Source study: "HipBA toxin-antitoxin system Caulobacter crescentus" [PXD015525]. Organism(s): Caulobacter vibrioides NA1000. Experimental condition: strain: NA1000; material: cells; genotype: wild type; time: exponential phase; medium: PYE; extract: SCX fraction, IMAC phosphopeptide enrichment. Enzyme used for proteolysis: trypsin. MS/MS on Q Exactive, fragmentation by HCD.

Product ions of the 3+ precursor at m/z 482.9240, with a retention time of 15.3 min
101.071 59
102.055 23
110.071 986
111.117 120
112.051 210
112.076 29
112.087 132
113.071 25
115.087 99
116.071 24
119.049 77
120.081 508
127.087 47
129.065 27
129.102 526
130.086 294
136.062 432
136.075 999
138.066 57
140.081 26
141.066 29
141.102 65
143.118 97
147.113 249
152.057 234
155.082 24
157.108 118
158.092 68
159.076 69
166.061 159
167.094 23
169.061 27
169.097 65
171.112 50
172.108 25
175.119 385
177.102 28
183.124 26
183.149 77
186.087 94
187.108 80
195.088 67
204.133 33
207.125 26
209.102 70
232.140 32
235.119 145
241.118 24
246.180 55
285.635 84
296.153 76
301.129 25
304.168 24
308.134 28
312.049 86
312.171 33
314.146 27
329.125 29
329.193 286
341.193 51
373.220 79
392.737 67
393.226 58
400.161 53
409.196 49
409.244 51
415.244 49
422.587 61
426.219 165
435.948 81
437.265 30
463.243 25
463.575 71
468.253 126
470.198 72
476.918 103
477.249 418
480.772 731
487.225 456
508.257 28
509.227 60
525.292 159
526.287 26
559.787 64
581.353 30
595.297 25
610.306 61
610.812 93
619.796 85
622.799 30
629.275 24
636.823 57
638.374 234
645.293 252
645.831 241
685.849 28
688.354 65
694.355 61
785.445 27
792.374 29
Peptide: RASGDTGFGLRPGR
How sure: 99%
Monoisotopic mass: 1445.7488 Da
Error: +1.0 ppm
Matched intensity: 36%
Protein: chorismate mutase (CCNA_02305, A0A0H3C8Q9)
Observed mass: 1445.750 Da
Residues whose order the peaks leave open: G4-D5, T6-G7, F8-R11
Ions assigned:
- imm(R-17), 112.087
- imm(F), 120.081
- y1-18, 157.108
- b3^2, 158.092
- y1, 175.119
- y2, 232.140
- b6-18^2, 285.635
- b7-18^2, 314.146
- y3, 329.193
- y7-17^2, 393.226
- b5-17, 470.198
- p-18^3, 476.918
- p-17^3, 477.249
- y9^2, 480.772
- b5, 487.225
- b11^2, 559.787
- y5-17, 581.353
- y12^2, 610.306
- b13^2, 636.823
- y6-17, 638.374
- b7, 645.293
- y13^2, 645.831
- y7-17, 785.445